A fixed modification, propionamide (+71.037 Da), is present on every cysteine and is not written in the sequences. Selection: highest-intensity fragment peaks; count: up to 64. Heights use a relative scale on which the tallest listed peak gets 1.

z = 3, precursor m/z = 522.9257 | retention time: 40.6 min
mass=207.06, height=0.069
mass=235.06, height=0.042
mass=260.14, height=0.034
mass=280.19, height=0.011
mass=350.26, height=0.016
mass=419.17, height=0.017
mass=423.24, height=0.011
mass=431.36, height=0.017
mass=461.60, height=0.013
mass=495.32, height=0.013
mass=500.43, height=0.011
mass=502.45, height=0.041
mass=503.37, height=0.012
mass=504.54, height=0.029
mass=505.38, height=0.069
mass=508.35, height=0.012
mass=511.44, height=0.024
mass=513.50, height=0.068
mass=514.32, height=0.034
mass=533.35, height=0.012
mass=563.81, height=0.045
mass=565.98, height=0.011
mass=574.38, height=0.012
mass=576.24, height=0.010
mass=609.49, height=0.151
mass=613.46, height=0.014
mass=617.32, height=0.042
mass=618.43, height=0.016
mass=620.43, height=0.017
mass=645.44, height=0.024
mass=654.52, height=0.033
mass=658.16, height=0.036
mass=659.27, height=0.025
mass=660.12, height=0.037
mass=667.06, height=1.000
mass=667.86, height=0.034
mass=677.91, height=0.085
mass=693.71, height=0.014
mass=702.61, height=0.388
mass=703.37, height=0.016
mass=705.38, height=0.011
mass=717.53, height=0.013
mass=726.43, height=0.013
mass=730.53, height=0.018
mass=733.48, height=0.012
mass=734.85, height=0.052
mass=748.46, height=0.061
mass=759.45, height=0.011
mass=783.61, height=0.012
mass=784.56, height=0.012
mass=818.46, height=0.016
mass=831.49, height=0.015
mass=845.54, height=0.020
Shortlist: {"YADSREDLDLEIK": "very strong"}
PTMs: none
Theoretical neutral mass: 1565.7573 Da
Precursor mass error: -1.3 ppm
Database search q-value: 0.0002
Measured neutral mass: 1565.755 Da
Peak labels:
- 260.14: y2
- 502.45: y4
- 617.32: y5
- 845.54: y7
- 609.49: y10 2+
- 667.06: y11 2+
- 702.61: y12 2+
- 235.06: b2
- 654.52: b11 2+
- 645.44: b11-H2O 2+
- 207.06: a2
- 503.37: y4 M+1
- 618.43: y5 M+1

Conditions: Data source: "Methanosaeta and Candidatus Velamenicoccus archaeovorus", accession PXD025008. Conditions of this sample: run type: fraction series; organism: Methanosaeta and Candidatus Velamenicoccus archaeovorus (enrichment culture); material: cells; medium: methanogenic medium with limonene as carbon source; extract: 10 000 S pellet (10kS cells); fraction: gel slice 02. Protein cleavage by trypsin. The instrument was LTQ Orbitrap Velos, and the fragmentation method was CID. MS2 resolution: low (0.5 m/z tolerance).